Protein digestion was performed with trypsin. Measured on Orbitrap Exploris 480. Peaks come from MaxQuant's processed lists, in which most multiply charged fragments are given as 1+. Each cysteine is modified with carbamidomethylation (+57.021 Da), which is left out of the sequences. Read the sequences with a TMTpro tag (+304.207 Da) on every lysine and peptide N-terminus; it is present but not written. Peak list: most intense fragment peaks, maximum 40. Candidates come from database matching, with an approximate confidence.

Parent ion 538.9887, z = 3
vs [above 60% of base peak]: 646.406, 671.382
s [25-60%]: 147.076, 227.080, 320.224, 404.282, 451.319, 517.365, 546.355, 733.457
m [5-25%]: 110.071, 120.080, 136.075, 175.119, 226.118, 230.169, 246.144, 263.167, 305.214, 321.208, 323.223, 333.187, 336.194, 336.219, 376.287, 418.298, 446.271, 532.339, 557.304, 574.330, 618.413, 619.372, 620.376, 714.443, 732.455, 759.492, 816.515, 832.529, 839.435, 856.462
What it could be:
  VLELGQPQIGTR, probability 99%
Modifications: only the fixed ones; Calculated monoisotopic mass: 1613.9425 Da; Mass error: +1.1 ppm; Explained intensity: 54%; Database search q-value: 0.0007; Residues whose order the peaks leave open: G10-T11
Identified fragments: 175.119 [y1], 226.118 [QP internal], 305.214 [whole tag], 333.187 [y3], 336.194 [y6^2], 376.287 [a1], 404.282 [b1], 446.271 [y4], 517.365 [b2], 557.304 [y5-17], 574.330 [y5], 618.413 [a3], 646.406 [b3], 671.382 [y6], 759.492 [b4], 816.515 [b5], 839.435 [y8-17], 856.462 [y8]